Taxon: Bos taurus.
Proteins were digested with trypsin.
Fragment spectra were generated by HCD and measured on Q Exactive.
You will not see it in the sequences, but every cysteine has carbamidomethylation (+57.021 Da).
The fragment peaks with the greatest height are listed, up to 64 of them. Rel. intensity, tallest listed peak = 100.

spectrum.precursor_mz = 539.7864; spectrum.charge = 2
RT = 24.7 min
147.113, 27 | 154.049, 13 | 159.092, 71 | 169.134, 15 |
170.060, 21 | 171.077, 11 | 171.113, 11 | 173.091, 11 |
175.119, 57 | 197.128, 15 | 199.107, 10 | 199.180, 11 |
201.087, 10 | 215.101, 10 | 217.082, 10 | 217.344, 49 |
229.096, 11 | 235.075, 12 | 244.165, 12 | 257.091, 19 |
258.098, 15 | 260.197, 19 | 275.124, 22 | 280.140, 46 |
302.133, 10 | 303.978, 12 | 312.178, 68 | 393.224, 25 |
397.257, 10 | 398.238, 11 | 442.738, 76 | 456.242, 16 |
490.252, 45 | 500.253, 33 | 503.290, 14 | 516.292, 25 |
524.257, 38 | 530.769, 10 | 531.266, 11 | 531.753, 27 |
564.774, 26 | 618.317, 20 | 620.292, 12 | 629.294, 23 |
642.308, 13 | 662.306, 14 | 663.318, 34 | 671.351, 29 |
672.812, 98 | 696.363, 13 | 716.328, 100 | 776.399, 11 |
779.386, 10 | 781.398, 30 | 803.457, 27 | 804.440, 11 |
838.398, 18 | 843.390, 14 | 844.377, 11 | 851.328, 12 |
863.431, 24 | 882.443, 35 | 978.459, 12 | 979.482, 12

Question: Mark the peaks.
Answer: 175.119 y(1) +R, 312.178 y(2) +H, 524.257 y(4) +PD, 781.398 y(7) +SGI, 882.443 y(8) +T, 490.252 y(9)++ +P, 197.128 b(2) +VP, 169.134 a(2), 456.242 int(PTSGI)

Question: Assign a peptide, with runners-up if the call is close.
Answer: VPTSGIPDHR
Chance of being right: 99%
Next best: none in contention

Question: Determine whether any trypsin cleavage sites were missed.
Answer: Missed cleavages: none.

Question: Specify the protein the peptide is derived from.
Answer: Mitochondrial antiviral-signaling protein (MAVS, A0A3Q1MIH6), residues 435 to 444; it is shared, with other genes numbering 2.